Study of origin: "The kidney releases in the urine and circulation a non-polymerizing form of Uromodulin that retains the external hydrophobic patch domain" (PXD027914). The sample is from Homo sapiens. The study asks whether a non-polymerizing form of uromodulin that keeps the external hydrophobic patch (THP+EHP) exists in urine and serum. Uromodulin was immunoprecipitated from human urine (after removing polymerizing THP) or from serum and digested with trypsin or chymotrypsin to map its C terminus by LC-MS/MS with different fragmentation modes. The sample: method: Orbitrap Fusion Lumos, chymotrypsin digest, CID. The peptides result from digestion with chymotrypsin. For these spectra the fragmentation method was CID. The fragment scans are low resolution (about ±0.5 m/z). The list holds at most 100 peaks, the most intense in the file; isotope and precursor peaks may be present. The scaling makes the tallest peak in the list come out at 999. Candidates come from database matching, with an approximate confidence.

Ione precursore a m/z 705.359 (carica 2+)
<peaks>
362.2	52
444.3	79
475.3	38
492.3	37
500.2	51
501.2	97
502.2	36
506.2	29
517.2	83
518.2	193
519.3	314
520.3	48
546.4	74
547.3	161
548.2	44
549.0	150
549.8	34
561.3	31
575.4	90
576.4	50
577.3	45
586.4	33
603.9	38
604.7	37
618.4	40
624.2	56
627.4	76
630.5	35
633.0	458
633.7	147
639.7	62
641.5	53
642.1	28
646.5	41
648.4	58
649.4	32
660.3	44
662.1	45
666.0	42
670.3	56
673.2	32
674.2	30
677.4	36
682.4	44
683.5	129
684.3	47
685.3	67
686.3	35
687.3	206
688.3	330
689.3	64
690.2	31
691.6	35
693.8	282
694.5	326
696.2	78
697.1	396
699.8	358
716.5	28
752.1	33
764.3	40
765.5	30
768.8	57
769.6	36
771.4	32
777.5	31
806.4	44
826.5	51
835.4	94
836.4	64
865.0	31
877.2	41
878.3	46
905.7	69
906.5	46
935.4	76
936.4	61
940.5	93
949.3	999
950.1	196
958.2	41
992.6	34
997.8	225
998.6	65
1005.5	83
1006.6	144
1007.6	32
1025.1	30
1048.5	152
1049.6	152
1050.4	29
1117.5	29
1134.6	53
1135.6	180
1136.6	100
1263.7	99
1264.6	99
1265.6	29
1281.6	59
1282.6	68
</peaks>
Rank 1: KFEGIAC(cam)EISKQ
Reliability: high
Chemical formula: C61H100N16O20S; Intensity explained: 17%; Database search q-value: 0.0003; Protein match: Complement component C9 (C9, P02748); Residues: 533-544; Protein's organism: Homo sapiens; Neutral mass: 1408.703 Da; Stretches of unproven order: G4-I5
Fragment assignments: 362.2: y3 | 475.3: y4 | 764.3: y6 | 835.4: y7 | 1005.5: y9 | 1134.6: y10 | 1281.6: y11 | 575.4: b5 | 646.5: b6 | 806.4: b7 | 935.4: b8 | 1048.5: b9 | 1135.6: b10 | 1263.7: b11 | 444.3: b4-H2O | 547.3: a5 | 836.4: y7 M+1 | 1136.6: b10 M+1 | 1264.6: b11 M+1